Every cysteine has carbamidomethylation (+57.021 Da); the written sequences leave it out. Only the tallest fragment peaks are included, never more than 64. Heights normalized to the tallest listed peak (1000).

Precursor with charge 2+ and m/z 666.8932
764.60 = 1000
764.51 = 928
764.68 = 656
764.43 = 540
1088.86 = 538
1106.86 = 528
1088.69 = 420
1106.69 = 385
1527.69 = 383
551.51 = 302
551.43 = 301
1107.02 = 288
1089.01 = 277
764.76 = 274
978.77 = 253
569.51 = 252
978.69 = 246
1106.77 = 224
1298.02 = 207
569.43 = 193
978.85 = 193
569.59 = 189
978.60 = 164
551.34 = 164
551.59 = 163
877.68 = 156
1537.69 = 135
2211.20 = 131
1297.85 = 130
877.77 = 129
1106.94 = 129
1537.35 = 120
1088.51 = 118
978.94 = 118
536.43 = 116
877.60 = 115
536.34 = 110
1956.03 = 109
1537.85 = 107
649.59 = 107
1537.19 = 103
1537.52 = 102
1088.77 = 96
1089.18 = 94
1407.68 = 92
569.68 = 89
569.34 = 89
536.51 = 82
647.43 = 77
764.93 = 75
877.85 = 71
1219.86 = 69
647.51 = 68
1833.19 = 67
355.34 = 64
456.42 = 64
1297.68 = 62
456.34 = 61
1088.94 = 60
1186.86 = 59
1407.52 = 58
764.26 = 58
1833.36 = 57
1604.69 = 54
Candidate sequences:
1. ILQTIVEEFIK (fairly confident, 90%)
Precursor mass error: +1.3 ppm | Explained intensity: 24% | Bonds covered: 7 of 10 | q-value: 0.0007 | Observed mass: 1331.772 Da | Order taken from the database: V6-E7, E8-I10
Annotated peaks:
* 355.34 = b3
* 456.42 = b4
* 536.43 = y4
* 551.51 = b5-H2O
* 569.51 = b5
* 647.43 = y5-H2O
* 764.60 = y6
* 877.68 = y7
* 978.77 = y8
* 1088.77 = y9-H2O
* 1106.86 = y9
* 1186.86 = b10
* 1219.86 = y10

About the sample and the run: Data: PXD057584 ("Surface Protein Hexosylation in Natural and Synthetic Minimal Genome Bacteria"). Species listed for the study: Mycoplasmoides genitalium G37 and Mycoplasma mycoides subsp. capri str. GM12. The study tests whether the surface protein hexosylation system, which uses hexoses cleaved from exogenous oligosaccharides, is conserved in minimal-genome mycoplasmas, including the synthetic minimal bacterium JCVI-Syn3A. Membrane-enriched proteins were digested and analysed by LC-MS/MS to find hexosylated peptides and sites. The sample: strain: JCVI-Syn3A; material: membrane-enriched cell fraction; genotype: synthetic minimal genome; medium: SP4 medium with 3 mg/mL maltose; time: stationary phase; extract: trypsin/Lys-C digest, C18 cleanup. Cleaved with trypsin. What were the spectra measured on? LTQ Orbitrap Velos Pro. Expect fragment mass errors of up to 0.5 m/z.